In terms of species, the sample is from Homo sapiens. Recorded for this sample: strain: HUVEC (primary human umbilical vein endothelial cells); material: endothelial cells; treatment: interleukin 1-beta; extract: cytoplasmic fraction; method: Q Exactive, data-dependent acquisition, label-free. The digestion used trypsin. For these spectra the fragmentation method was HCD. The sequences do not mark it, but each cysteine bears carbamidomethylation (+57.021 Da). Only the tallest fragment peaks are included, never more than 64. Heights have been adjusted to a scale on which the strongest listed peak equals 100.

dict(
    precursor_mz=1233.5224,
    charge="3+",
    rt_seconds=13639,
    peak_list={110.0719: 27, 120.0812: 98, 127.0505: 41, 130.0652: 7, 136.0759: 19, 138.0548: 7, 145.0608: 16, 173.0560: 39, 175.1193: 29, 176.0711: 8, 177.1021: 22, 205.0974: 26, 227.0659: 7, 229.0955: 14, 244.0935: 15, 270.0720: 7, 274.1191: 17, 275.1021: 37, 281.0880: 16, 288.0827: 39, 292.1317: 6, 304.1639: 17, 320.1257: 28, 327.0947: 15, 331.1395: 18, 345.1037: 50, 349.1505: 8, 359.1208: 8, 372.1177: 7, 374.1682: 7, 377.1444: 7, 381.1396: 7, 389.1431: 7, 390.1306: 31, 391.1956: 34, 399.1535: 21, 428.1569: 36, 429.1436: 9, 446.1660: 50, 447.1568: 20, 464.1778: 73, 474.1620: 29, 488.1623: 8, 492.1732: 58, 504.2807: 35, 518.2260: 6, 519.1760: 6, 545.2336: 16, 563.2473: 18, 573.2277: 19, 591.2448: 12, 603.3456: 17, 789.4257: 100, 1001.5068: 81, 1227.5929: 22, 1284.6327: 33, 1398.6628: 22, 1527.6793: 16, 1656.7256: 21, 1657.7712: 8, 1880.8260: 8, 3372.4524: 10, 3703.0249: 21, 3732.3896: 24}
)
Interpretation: N(+0.98)GDGFVDQDEYIADMFSHEENGPEPDWVLSER [high, 99%]
Formula: C160H224N40O60S; Precursor error: +0.7 ppm; Cleavages seen: 18 of 31; Precursor neutral mass: 3697.545 Da; Order not shown by the fragments: N1-G2, D7-F16, S17-H18, P23-E24, P25-D26
Peak annotations: 175.1193: y1 | 304.1639: y2 | 391.1956: y3 | 504.2807: y4 | 603.3456: y5 | 789.4257: y6 | 1001.5068: y8 | 1227.5929: y10 | 1284.6327: y11 | 1398.6628: y12 | 1527.6793: y13 | 1656.7256: y14 | 1880.8260: y16 | 173.0560: b2 | 288.0827: b3 | 345.1037: b4 | 492.1732: b5 | 591.2448: b6 | 374.1682: y3-NH3 | 270.0720: b3-H2O | 327.0947: b4-H2O | 474.1620: b5-H2O | 573.2277: b6-H2O | 145.0608: a2 | 464.1778: a5 | 563.2473: a6 | 177.1021: GF-CO internal | 205.0974: GF internal | 244.0935: DQ internal | 320.1257: DGF internal | 359.1208: DQD internal | 377.1444: GDGF internal | 488.1623: DQDE internal | 110.0719: immonium H | 120.0812: immonium F | 136.0759: immonium Y